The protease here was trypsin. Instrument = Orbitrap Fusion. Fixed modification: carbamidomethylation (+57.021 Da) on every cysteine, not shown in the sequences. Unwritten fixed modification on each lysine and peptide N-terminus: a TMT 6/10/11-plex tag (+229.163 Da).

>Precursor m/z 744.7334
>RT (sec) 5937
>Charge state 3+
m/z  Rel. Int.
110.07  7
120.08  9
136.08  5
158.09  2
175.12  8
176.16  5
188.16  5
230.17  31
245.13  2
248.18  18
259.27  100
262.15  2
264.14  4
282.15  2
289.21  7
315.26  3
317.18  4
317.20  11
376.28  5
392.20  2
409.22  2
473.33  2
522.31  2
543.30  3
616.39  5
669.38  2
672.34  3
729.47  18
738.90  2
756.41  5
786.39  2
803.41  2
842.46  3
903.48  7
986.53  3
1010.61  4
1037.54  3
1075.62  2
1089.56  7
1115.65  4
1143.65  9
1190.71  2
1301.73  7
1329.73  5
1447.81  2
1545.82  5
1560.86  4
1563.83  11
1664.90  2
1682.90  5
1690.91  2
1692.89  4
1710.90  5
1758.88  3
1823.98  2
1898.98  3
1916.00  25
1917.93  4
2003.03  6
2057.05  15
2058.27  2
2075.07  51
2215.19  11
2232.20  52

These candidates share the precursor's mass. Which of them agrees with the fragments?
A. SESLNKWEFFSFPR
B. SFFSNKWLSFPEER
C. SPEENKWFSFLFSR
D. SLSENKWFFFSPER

It's C: SPEENKWFSFLFSR.

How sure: high
Explained peaks: {"120.08": "imm(F)", "158.09": "y1-NH3", "175.12": "y1", "230.17": "intact tag", "245.13": "y2-NH3", "262.15": "y2", "289.21": "a1", "317.20": "b1", "392.20": "y3-NH3", "409.22": "y3", "522.31": "y4", "543.30": "b3", "669.38": "y5", "672.34": "b4", "738.90": "b8(2+)", "756.41": "y6", "786.39": "b5", "903.48": "y7", "1089.56": "y8", "1115.65": "a6", "1143.65": "b6", "1301.73": "a7", "1329.73": "b7", "1545.82": "b9-H2O", "1560.86": "y10", "1563.83": "b9", "1682.90": "a10", "1692.89": "b10-H2O", "1710.90": "b10", "1823.98": "b11", "1898.98": "y13-NH3", "1916.00": "y13", "2232.20": "p"}